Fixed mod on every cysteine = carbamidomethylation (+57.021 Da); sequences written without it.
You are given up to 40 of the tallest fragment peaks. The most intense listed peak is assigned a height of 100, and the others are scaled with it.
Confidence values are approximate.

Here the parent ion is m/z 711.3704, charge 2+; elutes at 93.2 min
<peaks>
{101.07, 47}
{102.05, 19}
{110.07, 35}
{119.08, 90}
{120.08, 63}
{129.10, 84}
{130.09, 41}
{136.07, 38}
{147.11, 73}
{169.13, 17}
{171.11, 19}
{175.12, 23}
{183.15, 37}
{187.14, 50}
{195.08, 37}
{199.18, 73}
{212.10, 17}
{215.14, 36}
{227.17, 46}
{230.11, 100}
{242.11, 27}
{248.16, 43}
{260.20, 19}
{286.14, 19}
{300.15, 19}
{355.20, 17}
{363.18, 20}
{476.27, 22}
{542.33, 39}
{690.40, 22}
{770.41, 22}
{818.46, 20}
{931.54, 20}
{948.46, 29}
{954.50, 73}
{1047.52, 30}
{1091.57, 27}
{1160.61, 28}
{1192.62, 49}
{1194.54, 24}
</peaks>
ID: TQTCLQTLLDTK
Reliability: firm
Alternatives: none
Error: +2.2 ppm; Backbone bonds with an ion: 9 of 11; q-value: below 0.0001; Neutral mass: 1420.726 Da; Residues the ladder does not order: T1-Q2, T7-L8
What each peak is:
101.07  immonium Q
129.10  y1-H2O
130.09  y1-NH3
147.11  y1
212.10  b2-H2O
230.11  b2
248.16  y2
363.18  y3
476.27  y4
690.40  y6
818.46  y7
931.54  y8
1091.57  y9
1192.62  y10

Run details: Source organism: Sparus aurata. Peptides were generated by digestion with trypsin. These spectra were measured on Q Exactive.